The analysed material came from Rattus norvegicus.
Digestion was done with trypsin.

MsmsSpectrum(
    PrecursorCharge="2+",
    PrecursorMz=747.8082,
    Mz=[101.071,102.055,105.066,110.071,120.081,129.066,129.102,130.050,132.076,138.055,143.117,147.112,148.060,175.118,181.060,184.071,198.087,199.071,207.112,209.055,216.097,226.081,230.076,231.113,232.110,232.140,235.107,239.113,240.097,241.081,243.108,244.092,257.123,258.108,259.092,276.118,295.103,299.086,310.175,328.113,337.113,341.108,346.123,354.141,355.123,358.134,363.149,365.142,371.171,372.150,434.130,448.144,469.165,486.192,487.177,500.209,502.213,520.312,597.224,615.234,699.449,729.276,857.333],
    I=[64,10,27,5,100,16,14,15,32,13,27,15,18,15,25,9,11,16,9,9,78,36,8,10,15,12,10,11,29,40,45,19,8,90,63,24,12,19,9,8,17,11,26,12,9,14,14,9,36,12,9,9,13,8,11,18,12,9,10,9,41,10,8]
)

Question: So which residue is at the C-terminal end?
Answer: E (glutamate).

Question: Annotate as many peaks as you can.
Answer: y1 +E (148.060) | y2 +Q (276.118) | y3 +S (363.149) | b2 +NQ (243.108) | b3 +Q (371.171) | b4 +E (500.209) | b6 +ND (729.276) | b7 +Q (857.333) | y1-H2O (130.050) | y2-H2O (258.108) | y2-NH3 (259.092) | y3-NH3 (346.123) | b2-NH3 (226.081) | b3-NH3 (354.141) | b5-NH3 (597.224) | internal NDQ (358.134) | internal QEN (372.150) | internal NDQQ (486.192) | internal QEND (487.177) | Q immonium (101.071) | E immonium (102.055) | F immonium (120.081)

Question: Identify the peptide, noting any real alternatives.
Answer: NQQENDQQFSQE
Estimated confidence: very high

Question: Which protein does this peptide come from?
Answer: Lipoprotein(a) like 2, pseudogene (Lpal2, D3ZVB6), residues 155 to 166.

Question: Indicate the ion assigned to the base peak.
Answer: Peak at m/z 120.081, assigned F immonium: the immonium ion of phenylalanine.

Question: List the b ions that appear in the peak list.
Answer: b2, b3, b4, b6 and b7.